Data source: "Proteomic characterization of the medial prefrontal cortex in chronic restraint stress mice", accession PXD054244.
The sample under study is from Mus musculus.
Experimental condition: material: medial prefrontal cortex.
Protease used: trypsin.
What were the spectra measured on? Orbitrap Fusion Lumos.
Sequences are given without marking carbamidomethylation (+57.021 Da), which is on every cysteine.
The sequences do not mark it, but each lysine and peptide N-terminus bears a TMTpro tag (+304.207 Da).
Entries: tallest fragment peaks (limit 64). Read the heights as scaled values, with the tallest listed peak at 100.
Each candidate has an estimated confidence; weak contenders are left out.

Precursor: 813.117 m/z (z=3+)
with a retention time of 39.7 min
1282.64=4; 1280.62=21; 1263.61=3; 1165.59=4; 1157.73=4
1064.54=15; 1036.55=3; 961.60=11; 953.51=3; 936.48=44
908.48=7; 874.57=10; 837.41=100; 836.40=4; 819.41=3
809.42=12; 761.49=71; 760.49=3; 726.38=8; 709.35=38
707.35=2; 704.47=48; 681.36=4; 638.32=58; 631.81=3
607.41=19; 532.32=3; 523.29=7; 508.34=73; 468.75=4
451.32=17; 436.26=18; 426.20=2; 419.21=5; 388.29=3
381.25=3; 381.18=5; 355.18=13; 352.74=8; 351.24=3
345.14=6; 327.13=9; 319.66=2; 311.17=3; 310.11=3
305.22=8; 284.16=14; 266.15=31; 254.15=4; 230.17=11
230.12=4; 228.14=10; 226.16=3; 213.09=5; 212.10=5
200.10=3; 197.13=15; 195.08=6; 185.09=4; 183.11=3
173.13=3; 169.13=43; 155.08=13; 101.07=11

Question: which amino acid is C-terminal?
It is lysine (K).

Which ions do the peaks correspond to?
101.07 → imm(Q)
155.08 → int GP
169.13 → int PV-CO
185.09 → int DP-CO
197.13 → int PV
200.10 → int AQ
212.10 → int QT-H2O
213.09 → int DP
228.14 → int QV
230.12 → int QT
254.15 → int GPV
266.15 → int PVS-H2O
284.16 → int PVS
305.22 → tag ion
311.17 → int GPVG
327.13 → int QTD-H2O
345.14 → int QTD
352.74 → y4++
381.25 → y5++
436.26 → b1
451.32 → y1
508.34 → y2
523.29 → b2
607.41 → y3
638.32 → b3
681.36 → a4
704.47 → y4
709.35 → b4
761.49 → y5
809.42 → a5
819.41 → b5-H2O
837.41 → b5
874.57 → y6
908.48 → a6
936.48 → b6
961.60 → y7
1036.55 → a7
1064.54 → b7
1157.73 → y9
1165.59 → b8
1280.62 → b9

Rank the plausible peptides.
MSDAQVQTDPVSIGPVGK
Confidence in the match: 99%

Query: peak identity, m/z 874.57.
The peak at m/z 874.57 comes from y6, that is, the last 6 residues (IGPVGK), charge 1+.

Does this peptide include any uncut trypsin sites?
No missed cleavages.

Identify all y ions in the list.
y1, y2, y3, y4, y5, y6, y7 and y9.